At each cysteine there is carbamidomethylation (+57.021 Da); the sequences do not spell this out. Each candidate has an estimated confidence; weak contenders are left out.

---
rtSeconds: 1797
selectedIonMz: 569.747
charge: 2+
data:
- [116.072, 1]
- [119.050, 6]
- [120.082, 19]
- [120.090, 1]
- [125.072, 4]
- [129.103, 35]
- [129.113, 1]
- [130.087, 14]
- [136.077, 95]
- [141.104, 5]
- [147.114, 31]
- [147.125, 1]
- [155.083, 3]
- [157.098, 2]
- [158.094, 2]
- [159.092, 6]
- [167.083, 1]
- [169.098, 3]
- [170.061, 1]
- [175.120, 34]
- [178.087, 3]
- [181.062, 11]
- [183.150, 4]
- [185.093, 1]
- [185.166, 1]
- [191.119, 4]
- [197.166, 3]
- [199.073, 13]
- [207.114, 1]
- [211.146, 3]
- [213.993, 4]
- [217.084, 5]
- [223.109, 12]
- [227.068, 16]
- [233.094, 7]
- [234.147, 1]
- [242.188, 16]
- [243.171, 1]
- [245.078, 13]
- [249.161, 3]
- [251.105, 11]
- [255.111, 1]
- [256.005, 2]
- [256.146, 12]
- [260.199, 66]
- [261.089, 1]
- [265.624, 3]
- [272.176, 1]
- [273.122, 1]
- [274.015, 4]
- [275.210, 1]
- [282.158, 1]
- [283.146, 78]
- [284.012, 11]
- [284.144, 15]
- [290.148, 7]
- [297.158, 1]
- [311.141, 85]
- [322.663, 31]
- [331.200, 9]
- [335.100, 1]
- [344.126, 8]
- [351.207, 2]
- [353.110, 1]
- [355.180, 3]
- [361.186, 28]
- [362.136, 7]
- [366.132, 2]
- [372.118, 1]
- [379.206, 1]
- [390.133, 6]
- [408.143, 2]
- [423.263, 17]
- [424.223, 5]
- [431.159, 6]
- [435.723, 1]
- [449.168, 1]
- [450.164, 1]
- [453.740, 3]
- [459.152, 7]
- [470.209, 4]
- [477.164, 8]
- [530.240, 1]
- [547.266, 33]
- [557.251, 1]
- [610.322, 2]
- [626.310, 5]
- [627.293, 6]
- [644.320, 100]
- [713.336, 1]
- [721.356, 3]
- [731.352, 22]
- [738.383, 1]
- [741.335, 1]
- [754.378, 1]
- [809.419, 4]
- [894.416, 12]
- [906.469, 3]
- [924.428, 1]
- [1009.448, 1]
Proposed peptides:
1) EDYSPWADR: 99%
Modifications: none; Molecular formula: C50H67N13O18; Calculated monoisotopic mass: 1137.4727 Da; Matched intensity: 46%; Bonds covered: 8 of 8; Protein match: BAR/IMD domain-containing adapter protein 2 (BAIAP2, Q9UQB8); Residues: 308-316; Neutral mass: 1137.479 Da; Stretches of unproven order: none
Peak annotations:
129.113 immonium R
136.077 immonium Y
157.098 internal SP-CO
158.094 y1-NH3
159.092 immonium W
167.083 internal SP-H2O
175.120 y1
185.093 internal SP
217.084 a2
223.109 internal YS-CO
227.068 b2-H2O
233.094 internal YS-H2O
245.078 b2
251.105 internal YS
265.624 y4-NH3²⁺
273.122 y2-NH3
290.148 y2
322.663 y5²⁺
355.180 internal PWA
361.186 y3
366.132 internal DYS
390.133 b3-H2O
408.143 b3
470.209 internal PWAD
477.164 b4-H2O
530.240 y4-NH3
547.266 y4
626.310 y5-H2O
627.293 y5-NH3
644.320 y5
713.336 y6-H2O
731.352 y6
894.416 y7
1009.448 y8

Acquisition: Sample from Homo sapiens. Fragmented by HCD.